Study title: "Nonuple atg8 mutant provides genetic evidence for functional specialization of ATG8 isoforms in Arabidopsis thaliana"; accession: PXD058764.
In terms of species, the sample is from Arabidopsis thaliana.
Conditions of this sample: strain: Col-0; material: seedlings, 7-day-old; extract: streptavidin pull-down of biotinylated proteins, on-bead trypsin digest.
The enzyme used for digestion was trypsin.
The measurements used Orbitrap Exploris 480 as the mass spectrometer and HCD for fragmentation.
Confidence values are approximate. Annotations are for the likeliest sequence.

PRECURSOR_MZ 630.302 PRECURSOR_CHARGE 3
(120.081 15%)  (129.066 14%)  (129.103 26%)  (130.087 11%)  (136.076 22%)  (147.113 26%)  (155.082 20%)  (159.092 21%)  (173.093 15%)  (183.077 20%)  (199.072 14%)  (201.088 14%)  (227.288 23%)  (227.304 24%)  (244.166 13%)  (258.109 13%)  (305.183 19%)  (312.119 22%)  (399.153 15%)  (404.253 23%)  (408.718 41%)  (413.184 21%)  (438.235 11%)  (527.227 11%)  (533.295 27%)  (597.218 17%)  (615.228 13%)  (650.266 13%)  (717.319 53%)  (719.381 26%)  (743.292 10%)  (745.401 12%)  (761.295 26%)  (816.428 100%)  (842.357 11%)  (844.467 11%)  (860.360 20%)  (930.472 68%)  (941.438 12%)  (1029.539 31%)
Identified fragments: 147.113: y1+ +K; 305.183: y3+ +SA; 404.253: y4+ +V; 533.295: y5+ +E; 719.381: y6+ +W; 816.428: y7+ +P; 408.718: y7++; 930.472: y8+ +N; 1029.539: y9+ +V; 201.088: b2+ +EA; 761.295: b7+; 860.360: b8+ +V; 129.103: y1-H2O+; 130.087: y1-NH3+; 183.077: b2-H2O+; 312.119: b3-H2O+; 399.153: b4-H2O+; 615.228: b6-H2O+; 743.292: b7-H2O+; 842.357: b8-H2O+; 173.093: a2+; 258.109: internal EQ; 413.184: internal PWE; 527.227: internal NPWE; 159.092: Imm-W
Matches:
1) EAESSEQVVNPWEVSAK (99%)
PTMs: none
Calculated monoisotopic mass: 1887.8850 Da
Matched intensity: 70%
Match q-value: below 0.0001
Measured neutral mass: 1887.884 Da
Stretches of unproven order: E1-A2, E3-Q7, S15-A16